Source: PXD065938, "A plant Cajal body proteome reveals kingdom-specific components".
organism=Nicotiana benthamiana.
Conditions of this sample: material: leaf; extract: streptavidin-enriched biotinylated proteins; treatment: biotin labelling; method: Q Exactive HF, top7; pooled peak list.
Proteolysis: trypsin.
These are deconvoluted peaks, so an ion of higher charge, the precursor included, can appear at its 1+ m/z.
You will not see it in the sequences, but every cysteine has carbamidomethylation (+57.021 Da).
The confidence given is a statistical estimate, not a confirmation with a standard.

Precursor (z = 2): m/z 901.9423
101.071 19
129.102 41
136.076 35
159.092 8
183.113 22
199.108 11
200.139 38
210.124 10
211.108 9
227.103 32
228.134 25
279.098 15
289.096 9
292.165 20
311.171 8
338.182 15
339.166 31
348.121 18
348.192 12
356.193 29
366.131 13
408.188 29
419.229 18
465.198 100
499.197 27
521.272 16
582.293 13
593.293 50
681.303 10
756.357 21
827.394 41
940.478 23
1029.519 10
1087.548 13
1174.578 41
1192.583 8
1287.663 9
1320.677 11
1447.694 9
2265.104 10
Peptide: QVQCISFIAYKPEGY [99%]
Chemical formula: C83H123N19O24S; Share of listed intensity explained: 77%; Backbone bonds with an ion: 10 of 14; Order not fixed by the main ion series: Q1-V2, P12-Y15
Peaks accounted for: 465.198 -> y4, 593.293 -> y5, 756.357 -> y6, 827.394 -> y7, 940.478 -> y8, 1087.548 -> y9, 1174.578 -> y10, 1287.663 -> y11, 1447.694 -> y12, 228.134 -> b2, 356.193 -> b3, 210.124 -> b2-H2O, 211.108 -> b2-NH3, 338.182 -> b3-H2O, 339.166 -> b3-NH3, 499.197 -> b4-NH3, 1029.519 -> b9-H2O, 1192.583 -> b10-H2O, 1320.677 -> b11-H2O, 101.071 -> a1, 200.139 -> a2, 199.108 -> internal PE-CO, 227.103 -> internal PE, 289.096 -> internal QC, 292.165 -> internal YK, 348.192 -> internal ISF, 419.229 -> internal SFIA, 136.076 -> imm(Y)